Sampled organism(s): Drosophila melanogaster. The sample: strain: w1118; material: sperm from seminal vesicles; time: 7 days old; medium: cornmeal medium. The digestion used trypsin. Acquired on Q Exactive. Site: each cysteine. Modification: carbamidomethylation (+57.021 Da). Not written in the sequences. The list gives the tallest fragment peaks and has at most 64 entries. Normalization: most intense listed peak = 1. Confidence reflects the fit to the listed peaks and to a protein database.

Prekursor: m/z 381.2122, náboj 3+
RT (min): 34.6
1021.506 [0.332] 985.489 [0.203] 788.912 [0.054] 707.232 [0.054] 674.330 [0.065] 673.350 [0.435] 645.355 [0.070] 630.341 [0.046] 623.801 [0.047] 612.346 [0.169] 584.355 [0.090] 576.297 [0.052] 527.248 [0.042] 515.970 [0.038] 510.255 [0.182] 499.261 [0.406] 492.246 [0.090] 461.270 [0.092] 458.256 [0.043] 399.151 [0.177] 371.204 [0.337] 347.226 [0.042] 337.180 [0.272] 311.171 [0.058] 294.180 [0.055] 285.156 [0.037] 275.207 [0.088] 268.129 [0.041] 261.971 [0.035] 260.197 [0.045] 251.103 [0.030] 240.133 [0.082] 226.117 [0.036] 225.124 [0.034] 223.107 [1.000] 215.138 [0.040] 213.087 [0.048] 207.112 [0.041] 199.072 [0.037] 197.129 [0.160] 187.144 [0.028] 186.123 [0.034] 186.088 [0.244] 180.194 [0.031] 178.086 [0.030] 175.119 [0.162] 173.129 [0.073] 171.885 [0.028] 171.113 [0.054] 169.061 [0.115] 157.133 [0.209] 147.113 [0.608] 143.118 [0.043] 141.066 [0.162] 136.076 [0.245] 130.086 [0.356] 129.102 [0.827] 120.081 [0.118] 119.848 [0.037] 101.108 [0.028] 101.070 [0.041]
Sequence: ANVAIPDADKK
Probability correct: 99%
Theoretical neutral mass: 1140.6139 Da
Precursor error: +0.8 ppm
Matched intensity: 39%
Cleavages seen: 7 of 10
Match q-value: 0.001
Order taken from the database: A1-N2, A4-I5, A8-D9
Peak labels:
1021.506 [0.332](n/a) 985.489 [0.203](n/a) 788.912 [0.054](n/a) 707.232 [0.054](n/a) 674.330 [0.065](n/a) 673.350 [0.435](y6+) 645.355 [0.070](n/a) 630.341 [0.046](n/a) 623.801 [0.047](n/a) 612.346 [0.169](n/a) 584.355 [0.090](n/a) 576.297 [0.052](y5+) 527.248 [0.042](internal PDADK) 515.970 [0.038](n/a) 510.255 [0.182](n/a) 499.261 [0.406](n/a) 492.246 [0.090](n/a) 461.270 [0.092](y4+) 458.256 [0.043](n/a) 399.151 [0.177](internal PDAD) 371.204 [0.337](n/a) 347.226 [0.042](n/a) 337.180 [0.272](y6++) 311.171 [0.058](n/a) 294.180 [0.055](n/a) 285.156 [0.037](b3+) 275.207 [0.088](y2+) 268.129 [0.041](b3-NH3+) 261.971 [0.035](n/a) 260.197 [0.045](n/a) 251.103 [0.030](n/a) 240.133 [0.082](n/a) 226.117 [0.036](n/a) 225.124 [0.034](n/a) 223.107 [1.000](n/a) 215.138 [0.040](n/a) 213.087 [0.048](n/a) 207.112 [0.041](n/a) 199.072 [0.037](n/a) 197.129 [0.160](n/a) 187.144 [0.028](n/a) 186.123 [0.034](n/a) 186.088 [0.244](b2+) 180.194 [0.031](n/a) 178.086 [0.030](n/a) 175.119 [0.162](n/a) 173.129 [0.073](n/a) 171.885 [0.028](n/a) 171.113 [0.054](n/a) 169.061 [0.115](b2-NH3+) 157.133 [0.209](n/a) 147.113 [0.608](y1+) 143.118 [0.043](n/a) 141.066 [0.162](n/a) 136.076 [0.245](n/a) 130.086 [0.356](y1-NH3+) 129.102 [0.827](y1-H2O+) 120.081 [0.118](n/a) 119.848 [0.037](n/a) 101.108 [0.028](immonium K) 101.070 [0.041](n/a)